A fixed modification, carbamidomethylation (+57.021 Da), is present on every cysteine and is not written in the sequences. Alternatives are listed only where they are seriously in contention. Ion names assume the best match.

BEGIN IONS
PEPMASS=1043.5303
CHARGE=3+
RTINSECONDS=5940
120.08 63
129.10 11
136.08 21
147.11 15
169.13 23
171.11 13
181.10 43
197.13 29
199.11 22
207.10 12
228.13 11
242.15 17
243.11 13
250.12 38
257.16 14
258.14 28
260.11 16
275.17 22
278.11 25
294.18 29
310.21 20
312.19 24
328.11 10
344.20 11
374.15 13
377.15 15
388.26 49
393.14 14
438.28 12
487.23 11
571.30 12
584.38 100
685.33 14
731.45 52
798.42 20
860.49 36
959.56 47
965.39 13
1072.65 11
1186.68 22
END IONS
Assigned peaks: y1 +K at 147.11; y2 +Q at 275.17; y3 +L at 388.26; y5 +PV at 584.38; y6 +F at 731.45; y7 +E at 860.49; y8 +V at 959.56; y9 +L at 1072.65; y10 +N at 1186.68; b2 +NY at 278.11; b3 +D at 393.14; b8 at 965.39; y1-H2O at 129.10; y2-H2O at 257.16; y2-NH3 at 258.14; b2-H2O at 260.11; a2 at 250.12; PV-CO internal at 169.13; PT-CO internal at 171.11; PT-H2O internal at 181.10; PV internal at 197.13; PT internal at 199.11; LN internal at 228.13; LQ internal at 242.15; QN internal at 243.11; LPT-H2O internal at 294.18; PVL internal at 310.21; LPT internal at 312.19; FPV internal at 344.20; MQN internal at 374.15; NDF internal at 377.15; IMQN internal at 487.23; immonium F at 120.08; immonium Y at 136.08
Sequence: NYDETLNDFFLPTIMQNLVEFPVLQK (prob. 90%)
PTMs: none
Elemental formula: C145H218N32O43S
Calculated monoisotopic mass: 3127.5576 Da
Precursor error: +3.7 ppm
Bond coverage: 12 of 25
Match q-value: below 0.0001
Source protein: Prolyl oligopeptidase family serine peptidase (FUT82_14215, A0A0B7GV30)
Residues: 82-107
Measured neutral mass: 3127.569 Da

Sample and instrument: Recorded for this sample: material: cell pellet. For digestion, trypsin was used. Tandem mass spectra were obtained on Q Exactive.